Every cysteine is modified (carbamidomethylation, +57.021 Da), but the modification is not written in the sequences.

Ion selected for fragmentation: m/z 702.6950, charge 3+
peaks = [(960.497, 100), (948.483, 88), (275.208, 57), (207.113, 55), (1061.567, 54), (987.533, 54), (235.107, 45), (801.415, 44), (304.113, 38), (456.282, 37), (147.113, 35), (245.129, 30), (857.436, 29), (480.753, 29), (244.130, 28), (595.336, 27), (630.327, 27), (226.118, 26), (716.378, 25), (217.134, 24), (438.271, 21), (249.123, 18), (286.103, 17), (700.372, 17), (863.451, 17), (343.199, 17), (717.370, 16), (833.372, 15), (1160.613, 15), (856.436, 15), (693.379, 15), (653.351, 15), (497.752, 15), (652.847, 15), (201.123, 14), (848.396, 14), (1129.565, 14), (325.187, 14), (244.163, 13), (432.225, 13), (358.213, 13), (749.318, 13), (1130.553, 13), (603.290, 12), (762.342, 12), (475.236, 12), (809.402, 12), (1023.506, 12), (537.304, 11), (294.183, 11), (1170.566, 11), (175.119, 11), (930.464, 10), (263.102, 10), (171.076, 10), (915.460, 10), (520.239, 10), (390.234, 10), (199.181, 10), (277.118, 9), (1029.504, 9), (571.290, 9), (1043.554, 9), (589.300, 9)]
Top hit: AYVDAQNAITVPFIQACPK [0.99]
PTMs: only the fixed ones
Calculated monoisotopic mass: 2105.0616 Da
Precursor mass error: +0.8 ppm
Bonds covered: 12 of 18
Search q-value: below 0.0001
From protein: Prolyl endopeptidase (A0A7M7LLY6)
Fragment assignments: y1 (147.113), y2 (244.163), y4 (475.236), y5 (603.290), y6 (716.378), y7 (863.451), y7 2+ (432.225), y8 (960.497), y8 2+ (480.753), y10 (1160.613), b2 (235.107), b5 (520.239), b7 (762.342), b8 (833.372), b10-H2O (1029.504), b11-NH3 (1129.565), a2 (207.113), int(PFI) (358.213)

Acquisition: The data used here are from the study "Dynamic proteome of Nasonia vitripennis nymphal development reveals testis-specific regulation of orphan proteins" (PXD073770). Sample organism: Nasonia vitripennis. The peptides result from digestion with trypsin. Mass spectrometer: Q Exactive HF.